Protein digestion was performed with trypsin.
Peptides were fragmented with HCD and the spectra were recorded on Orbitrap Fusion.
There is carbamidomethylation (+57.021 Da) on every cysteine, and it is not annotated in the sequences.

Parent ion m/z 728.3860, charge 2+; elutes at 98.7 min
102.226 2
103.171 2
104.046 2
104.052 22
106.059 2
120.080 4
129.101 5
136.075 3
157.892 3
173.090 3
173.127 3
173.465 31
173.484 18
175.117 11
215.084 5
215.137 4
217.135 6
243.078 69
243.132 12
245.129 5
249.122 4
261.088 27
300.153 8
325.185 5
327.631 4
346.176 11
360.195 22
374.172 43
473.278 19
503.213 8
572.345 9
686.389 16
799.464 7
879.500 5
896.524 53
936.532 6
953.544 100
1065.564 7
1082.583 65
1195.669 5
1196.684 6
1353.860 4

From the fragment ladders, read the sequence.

Precursor (2+) at m/z 728.3860: neutral mass 1454.757 Da.

y ions, from the C-terminus, starting at water plus a proton (19.018):
y1 175.117: +156.099 = R
y3 360.195: +185.078 = possibly A + N, or G + Q (order not shown)
y4 473.278: +113.083 = L/I
y5 572.345: +99.067 = V
y6 686.389: +114.044 = N
y7 799.464: +113.075 = L/I
y8 896.524: +97.060 = P
y9 953.544: +57.020 = G
y10 1082.583: +129.039 = E
y11 1195.669: +113.086 = L/I
Final y -> MH+: 260.10 = possibly E + M (order not shown)

b series | from N-terminus | start H+ (1.007):
b2 261.088: +260.081 = possibly E + M (order not shown)
b3 374.172: +113.084 = L/I
b4 503.213: +129.041 = E

That gives {260.081}LEGPLNVL{185.078}R; these steps do not settle the rest. I and L are not distinguished.

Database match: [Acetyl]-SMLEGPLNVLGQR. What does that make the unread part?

[Acetyl]-SM accounts for the 260.081 gap (calc. 260.083).
GQ accounts for the 185.078 gap (calc. 185.080).
The peptide's calculated mass is 1454.755 Da.

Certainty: 99%
Peaks accounted for:
104.052 imm(M)
175.117 y1
215.137 LE-CO internal
217.135 ML-CO internal
243.078 b2-H2O
243.132 LE internal
245.129 ML internal
261.088 b2
300.153 LEG internal
325.185 PLN internal
346.176 a3
360.195 y3
374.172 b3
473.278 y4
503.213 b4
572.345 y5
686.389 y6
799.464 y7
879.500 y8-NH3
896.524 y8
953.544 y9
1065.564 y10-NH3
1082.583 y10
1195.669 y11